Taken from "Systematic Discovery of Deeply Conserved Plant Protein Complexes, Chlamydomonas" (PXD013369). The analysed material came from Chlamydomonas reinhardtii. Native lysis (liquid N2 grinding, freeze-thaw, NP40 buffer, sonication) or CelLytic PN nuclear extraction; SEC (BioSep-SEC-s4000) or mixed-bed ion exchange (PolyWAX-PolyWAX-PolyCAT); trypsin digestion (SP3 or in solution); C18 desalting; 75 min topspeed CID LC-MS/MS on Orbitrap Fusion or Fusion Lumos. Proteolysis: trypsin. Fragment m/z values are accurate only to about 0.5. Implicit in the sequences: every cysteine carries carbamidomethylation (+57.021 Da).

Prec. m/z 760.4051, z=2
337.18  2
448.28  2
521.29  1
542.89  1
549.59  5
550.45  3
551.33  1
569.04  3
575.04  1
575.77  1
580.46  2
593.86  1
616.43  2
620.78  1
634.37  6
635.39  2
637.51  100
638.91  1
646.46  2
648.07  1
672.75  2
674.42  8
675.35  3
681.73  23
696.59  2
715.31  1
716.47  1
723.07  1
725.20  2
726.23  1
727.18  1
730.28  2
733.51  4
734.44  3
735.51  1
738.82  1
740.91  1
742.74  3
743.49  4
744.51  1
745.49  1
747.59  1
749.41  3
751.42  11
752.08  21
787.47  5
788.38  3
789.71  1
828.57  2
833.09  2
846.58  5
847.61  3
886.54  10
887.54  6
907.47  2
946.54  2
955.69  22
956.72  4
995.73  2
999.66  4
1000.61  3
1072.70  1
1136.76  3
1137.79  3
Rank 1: ASPQHIVLPESVDK - 99%
Chemical formula: C67H110N18O22
Theoretical neutral mass: 1518.8042 Da
Precursor mass error: -5.6 ppm
Organism: Chlamydomonas reinhardtii
Precursor neutral mass: 1518.796 Da
Residues the ladder does not order: A1-S2, P3-Q4, P9-K14
Assignments:
674.42 y6
787.47 y7
886.54 y8
999.66 y9
1136.76 y10
569.04 y10++
681.73 y12++
634.37 b6
733.51 b7
846.58 b8
616.43 b6-H2O
751.42 precursor-H2O++
635.39 b6 isotope
675.35 y6 isotope
788.38 y7 isotope
847.61 b8 isotope
887.54 y8 isotope
1000.61 y9 isotope
1137.79 y10 isotope